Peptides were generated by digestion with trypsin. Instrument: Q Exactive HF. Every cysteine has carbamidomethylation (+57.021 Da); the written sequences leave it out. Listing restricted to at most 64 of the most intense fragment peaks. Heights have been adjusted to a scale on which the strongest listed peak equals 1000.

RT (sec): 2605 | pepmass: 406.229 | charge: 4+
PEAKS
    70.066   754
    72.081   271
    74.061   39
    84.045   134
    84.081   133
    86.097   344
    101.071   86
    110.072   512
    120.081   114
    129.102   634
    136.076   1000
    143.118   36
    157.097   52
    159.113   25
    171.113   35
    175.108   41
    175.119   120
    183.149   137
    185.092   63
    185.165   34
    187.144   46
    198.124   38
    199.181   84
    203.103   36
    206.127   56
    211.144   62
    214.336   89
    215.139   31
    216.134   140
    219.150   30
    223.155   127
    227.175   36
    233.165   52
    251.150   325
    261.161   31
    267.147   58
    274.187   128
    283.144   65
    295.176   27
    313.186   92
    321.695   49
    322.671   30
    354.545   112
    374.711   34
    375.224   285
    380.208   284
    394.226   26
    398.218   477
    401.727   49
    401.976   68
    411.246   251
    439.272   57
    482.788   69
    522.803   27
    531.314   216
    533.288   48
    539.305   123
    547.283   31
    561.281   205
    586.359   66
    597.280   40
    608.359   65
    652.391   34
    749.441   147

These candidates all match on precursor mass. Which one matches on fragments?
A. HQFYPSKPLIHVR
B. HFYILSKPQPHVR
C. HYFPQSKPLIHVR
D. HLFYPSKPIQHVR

Answer D: HLFYPSKPIQHVR. Totals of matched b and y ions: 4 for A, 7 for B, 4 for C and 15 for D.

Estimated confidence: very high
Explained peaks: 70.066 (immonium P) | 72.081 (immonium V) | 84.045 (immonium Q-NH3) | 84.081 (immonium K-NH3) | 86.097 (immonium L/I) | 101.071 (immonium Q) | 110.072 (immonium H) | 120.081 (immonium F) | 136.076 (immonium Y) | 157.097 (internal PS-CO) | 175.119 (y1) | 183.149 (internal PI-CO) | 185.092 (internal PS) | 198.124 (internal SK-H2O) | 206.127 (y3++) | 211.144 (internal PI) | 216.134 (internal SK) | 223.155 (a2) | 233.165 (internal LF-CO) | 251.150 (b2) | 261.161 (internal LF) | 274.187 (y2) | 295.176 (internal PSK-H2O) | 313.186 (internal PSK) | 354.545 (y9+++) | 375.224 (y6++) | 380.208 (b3-H2O) | 398.218 (b3) | 401.727 (prec-H2O++++) | 401.976 (prec-NH3++++) | 411.246 (y3) | 439.272 (y7++) | 482.788 (y8++) | 522.803 (y9-NH3++) | 531.314 (y9++) | 533.288 (a4) | 539.305 (y4) | 561.281 (b4) | 652.391 (y5) | 749.441 (y6)